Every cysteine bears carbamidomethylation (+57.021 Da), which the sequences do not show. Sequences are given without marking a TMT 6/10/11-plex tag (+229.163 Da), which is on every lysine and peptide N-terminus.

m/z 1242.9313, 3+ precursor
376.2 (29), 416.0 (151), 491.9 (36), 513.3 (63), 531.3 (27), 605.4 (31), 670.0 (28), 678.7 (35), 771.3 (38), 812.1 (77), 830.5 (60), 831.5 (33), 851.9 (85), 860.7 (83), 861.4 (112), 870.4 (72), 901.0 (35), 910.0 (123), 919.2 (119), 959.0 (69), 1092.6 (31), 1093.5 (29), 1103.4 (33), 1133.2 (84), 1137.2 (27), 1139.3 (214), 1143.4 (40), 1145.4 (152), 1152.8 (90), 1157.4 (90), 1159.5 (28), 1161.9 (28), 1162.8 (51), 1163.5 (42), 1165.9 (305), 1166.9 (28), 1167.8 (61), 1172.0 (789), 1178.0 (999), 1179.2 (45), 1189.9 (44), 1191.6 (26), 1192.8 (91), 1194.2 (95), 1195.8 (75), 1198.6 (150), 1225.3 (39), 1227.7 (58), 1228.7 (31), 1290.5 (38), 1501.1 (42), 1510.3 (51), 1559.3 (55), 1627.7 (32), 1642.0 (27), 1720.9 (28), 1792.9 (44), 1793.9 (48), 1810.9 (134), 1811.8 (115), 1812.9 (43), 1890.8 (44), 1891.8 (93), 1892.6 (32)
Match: TLSPT[Phospho]PASATAPTSQGIPT[Phospho]SDEEST[Phospho]PKK, probability 0.30 / TLS[Phospho]PTPASATAPTSQGIPT[Phospho]SDEEST[Phospho]PKK, probability 0.20 / TLSPTPAS[Phospho]ATAPTSQGIPT[Phospho]SDEEST[Phospho]PKK, probability 0.10 / TLSPTPASATAPTS[Phospho]QGIPTSDEES[Phospho]T[Phospho]PKK, probability 0.05
Observed mass: 3725.772 Da
Fragment matches under the best match: 416.0 (y3++) | 919.2 (y11++) | 861.4 (b15++) | 851.9 (b15-H2O++) | 1133.2 (y27+++) | 812.1 (b15-H3PO4++) | 513.3 (b3-H2O) | 830.5 (y3) | 1227.7 (y6) | 1793.9 (b17-H3PO4 isotope) | 1792.9 (b17-H3PO4) | 1890.8 (b17) | 1501.1 (y24-H3PO4++) | 831.5 (y3 isotope) | 1627.7 (b27-H3PO4++) | 1228.7 (y6 isotope) | 376.2 (y1) | 1720.9 (b15) | 531.3 (b3) | 1137.2 (b21-H3PO4++)

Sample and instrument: Organism of origin: Homo sapiens. Sample details: strain: HEK293T; material: cells; extract: phosphopeptide enrichment (Fe-NTA); fraction: 5. Protease used: trypsin. Mass spectrometer Orbitrap Fusion Lumos, fragmentation CID. Fragment masses are of low resolution, good to about 0.5 m/z.